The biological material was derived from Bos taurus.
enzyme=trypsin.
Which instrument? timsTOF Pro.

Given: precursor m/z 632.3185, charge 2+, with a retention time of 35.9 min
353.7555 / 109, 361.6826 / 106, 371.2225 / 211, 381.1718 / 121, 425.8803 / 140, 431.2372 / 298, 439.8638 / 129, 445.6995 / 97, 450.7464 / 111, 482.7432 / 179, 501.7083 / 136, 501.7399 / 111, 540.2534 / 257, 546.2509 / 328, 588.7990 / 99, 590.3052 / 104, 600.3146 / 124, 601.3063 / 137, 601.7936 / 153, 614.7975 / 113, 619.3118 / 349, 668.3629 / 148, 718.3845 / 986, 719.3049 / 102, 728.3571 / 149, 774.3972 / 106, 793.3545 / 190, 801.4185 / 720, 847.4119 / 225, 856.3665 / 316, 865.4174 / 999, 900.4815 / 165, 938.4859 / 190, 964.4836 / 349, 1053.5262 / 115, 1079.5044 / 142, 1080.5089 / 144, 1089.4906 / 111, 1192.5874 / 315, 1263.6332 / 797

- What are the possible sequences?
  * ALDVM[Oxidation]VSTFHK | very strong

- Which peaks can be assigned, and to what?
  y(3) (431.2372), y(8)-CH4SO 2+ (450.7464), y(8) 2+ (482.7432), y(9) 2+ (540.2534), b(5) (546.2509), prec-CH4SO 2+ (600.3146), y(5)-H2O (601.3063), y(5) (619.3118), y(6) (718.3845), y(7)-CH4SO (801.4185), y(7)-H2O (847.4119), y(7) (865.4174), y(8)-CH4SO (900.4815), y(8) (964.4836), b(10)-CH4SO (1053.5262), y(9) (1079.5044), y(9) 13C (1080.5089), y(10) (1192.5874)

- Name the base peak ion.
  m/z 865.4174 is assigned as y(7), that is, the last 7 residues (MVSTFHK), charge 1+.

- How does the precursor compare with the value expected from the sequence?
  The mass error is -8.3 ppm, as the calculated m/z is 632.3237.

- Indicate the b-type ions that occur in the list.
  b5.

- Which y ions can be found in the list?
  y3, y5, y6, y7, y8, y9 and y10.